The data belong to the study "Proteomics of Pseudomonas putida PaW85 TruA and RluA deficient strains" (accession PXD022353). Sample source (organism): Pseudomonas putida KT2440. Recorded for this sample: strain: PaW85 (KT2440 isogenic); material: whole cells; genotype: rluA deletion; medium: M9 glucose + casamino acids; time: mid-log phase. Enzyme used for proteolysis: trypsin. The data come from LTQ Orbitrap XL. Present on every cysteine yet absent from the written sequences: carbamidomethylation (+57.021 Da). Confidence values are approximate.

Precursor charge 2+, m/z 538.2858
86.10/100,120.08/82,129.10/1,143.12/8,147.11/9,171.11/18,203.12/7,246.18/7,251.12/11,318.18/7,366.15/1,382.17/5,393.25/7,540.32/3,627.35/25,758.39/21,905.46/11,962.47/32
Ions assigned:
86.10 → imm L/I
120.08 → imm F
129.10 → y1-H2O+
143.12 → a2+
147.11 → y1+
171.11 → b2+
246.18 → y2+
318.18 → b3+
366.15 → internal-FMS
382.17 → internal-SFF
393.25 → y3+
540.32 → y4+
627.35 → y5+
758.39 → y6+
905.46 → y7+
962.47 → y8+
Sequences that fit: {"LGFMSFFVK": "very high, 99%"}
PTMs: none; Chemical formula: C54H78N10O11S; Share of listed intensity explained: 95%; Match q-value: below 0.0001; Source protein: Dihydrolipoyllysine-residue succinyltransferase component of 2-oxoglutarate dehydrogenase complex (sucB, Q88FB0); Residues: 234-242; Species: Pseudomonas putida; Neutral mass: 1074.557 Da; Order not fixed by the main ion series: none